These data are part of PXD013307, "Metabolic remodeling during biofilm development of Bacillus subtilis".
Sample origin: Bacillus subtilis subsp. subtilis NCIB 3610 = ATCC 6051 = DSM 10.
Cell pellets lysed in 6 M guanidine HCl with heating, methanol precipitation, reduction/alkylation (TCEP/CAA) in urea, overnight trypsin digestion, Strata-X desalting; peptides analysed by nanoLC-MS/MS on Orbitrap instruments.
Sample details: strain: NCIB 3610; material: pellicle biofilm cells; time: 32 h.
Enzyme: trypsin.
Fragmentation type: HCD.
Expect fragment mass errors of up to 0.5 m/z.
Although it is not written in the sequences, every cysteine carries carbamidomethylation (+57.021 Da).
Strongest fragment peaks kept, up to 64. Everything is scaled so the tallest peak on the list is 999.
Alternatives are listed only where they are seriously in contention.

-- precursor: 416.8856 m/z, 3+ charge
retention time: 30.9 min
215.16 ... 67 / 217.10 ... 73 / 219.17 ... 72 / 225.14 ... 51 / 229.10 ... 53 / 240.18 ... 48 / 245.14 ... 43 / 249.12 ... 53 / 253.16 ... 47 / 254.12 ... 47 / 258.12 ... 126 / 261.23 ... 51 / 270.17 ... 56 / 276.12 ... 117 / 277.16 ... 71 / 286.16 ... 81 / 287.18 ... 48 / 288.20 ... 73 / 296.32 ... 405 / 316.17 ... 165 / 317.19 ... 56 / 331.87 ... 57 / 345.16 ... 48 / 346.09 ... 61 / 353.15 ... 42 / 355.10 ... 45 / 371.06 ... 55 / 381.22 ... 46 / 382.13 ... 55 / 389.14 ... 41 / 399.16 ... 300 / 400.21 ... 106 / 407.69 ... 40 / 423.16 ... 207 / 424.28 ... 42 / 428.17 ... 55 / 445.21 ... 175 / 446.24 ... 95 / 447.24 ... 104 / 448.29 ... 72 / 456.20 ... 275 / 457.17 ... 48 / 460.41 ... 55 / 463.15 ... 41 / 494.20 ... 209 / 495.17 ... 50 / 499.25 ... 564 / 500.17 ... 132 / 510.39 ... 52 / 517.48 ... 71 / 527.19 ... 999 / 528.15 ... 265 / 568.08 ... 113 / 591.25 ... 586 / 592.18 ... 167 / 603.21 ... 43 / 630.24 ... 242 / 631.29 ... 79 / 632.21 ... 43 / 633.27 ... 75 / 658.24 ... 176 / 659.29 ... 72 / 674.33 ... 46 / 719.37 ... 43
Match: RLEGAMPAFEK
ID confidence: near certain
Mods: none
Chemical formula: C55H89N15O16S
Calculated mass: 1247.6332 Da
Intensity explained: 55%
Backbone bonds with an ion: 8 of 10
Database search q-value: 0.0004
Source protein: Putative endonuclease MutS2 (mutSB, P94545)
Position in protein: 615-625
Observed mass: 1247.635 Da
Order taken from the database: R1-L2, E10-K11
Explained peaks:
276.12 y2
423.16 y3
494.20 y4
591.25 y5
296.32 y5(2+)
270.17 b2
399.16 b3
456.20 b4
527.19 b5
658.24 b6
258.12 y2-H2O
253.16 b2-NH3
382.13 b3-NH3
400.21 b3 isotope
424.28 y3 isotope
457.17 b4 isotope
495.17 y4 isotope
528.15 b5 isotope
592.18 y5 isotope
659.29 b6 isotope